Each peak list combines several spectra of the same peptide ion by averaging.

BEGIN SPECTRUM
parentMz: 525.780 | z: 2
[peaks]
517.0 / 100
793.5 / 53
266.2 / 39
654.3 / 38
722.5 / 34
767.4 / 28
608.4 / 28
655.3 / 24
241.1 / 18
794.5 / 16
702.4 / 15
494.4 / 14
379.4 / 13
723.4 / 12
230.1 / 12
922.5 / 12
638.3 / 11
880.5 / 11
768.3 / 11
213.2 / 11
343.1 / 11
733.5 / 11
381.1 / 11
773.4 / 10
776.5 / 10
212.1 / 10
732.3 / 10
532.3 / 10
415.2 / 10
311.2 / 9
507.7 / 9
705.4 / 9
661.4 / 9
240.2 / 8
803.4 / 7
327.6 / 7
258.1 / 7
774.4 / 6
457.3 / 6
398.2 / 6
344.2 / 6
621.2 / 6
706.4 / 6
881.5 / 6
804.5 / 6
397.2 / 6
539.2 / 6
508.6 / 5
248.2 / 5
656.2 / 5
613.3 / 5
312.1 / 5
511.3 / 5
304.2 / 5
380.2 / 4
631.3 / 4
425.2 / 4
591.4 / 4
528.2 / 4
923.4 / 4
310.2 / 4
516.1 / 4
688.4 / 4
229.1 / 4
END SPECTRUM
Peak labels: 266.2 -> y2 | 379.4 -> y3 | 494.4 -> y4 | 608.4 -> y5 | 722.5 -> y6 | 793.5 -> y7 | 397.2 -> y7^2 | 922.5 -> y8 | 258.1 -> b2 | 591.4 -> y5-17 | 705.4 -> y6-17 | 776.5 -> y7-17 | 240.2 -> b2-18 | 241.1 -> b2-17 | 311.2 -> b3-18 | 425.2 -> b4-18 | 539.2 -> b5-18 | 654.3 -> b6-18 | 767.4 -> b7-18 | 230.1 -> a2 | 415.2 -> a4 | 517.0 -> prec-18^2 | 380.2 -> y3 M+1 | 723.4 -> y6 M+1 | 768.3 -> b7-18 M+1 | 794.5 -> y7 M+1 | 923.4 -> y8 M+1
Putative peptide: QEANNDIL[Label:13C(6)]K (confidence 0.99)
Mods: a heavy SILAC label on L8 | Cleavages seen: 7 of 8 | Species: Escherichia coli

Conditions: The specimen is from Escherichia coli. Peptide fragmentation: HCD. Fragments were measured at unit resolution, so match them within 0.5 m/z.